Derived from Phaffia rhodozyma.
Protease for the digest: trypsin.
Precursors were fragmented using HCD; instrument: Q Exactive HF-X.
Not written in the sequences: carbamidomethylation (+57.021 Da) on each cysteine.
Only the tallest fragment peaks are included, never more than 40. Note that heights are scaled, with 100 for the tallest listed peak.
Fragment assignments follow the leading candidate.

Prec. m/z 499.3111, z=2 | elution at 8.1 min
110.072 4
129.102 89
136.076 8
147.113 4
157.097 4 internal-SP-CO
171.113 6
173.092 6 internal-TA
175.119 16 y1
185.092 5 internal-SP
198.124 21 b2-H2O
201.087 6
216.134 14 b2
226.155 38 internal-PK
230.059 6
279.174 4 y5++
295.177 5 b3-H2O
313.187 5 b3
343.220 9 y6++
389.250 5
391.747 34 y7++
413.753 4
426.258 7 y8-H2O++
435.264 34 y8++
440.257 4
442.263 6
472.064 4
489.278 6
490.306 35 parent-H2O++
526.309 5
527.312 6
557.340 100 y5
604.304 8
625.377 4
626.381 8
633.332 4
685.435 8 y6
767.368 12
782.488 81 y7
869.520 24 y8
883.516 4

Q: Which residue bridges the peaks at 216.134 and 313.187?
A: Subtraction gives 97.053, which matches the residue mass of proline (P) (97.053).

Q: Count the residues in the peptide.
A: 9 amino acid residues.

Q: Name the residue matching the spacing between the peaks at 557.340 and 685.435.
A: A difference of 128.095 is observed; it matches lysine (K), residue mass 128.095.

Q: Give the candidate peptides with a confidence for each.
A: KSPKPTALR
Reliability: secure, 99%

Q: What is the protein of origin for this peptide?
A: Histone acetyltransferase SAGA, TRRAP/TRA1 component, PI-3 kinase superfamily (A0A0F7SLU9), residues 3851 to 3859.

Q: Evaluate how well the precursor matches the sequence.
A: The error is -0.4 ppm, given a calculated m/z of 499.3113.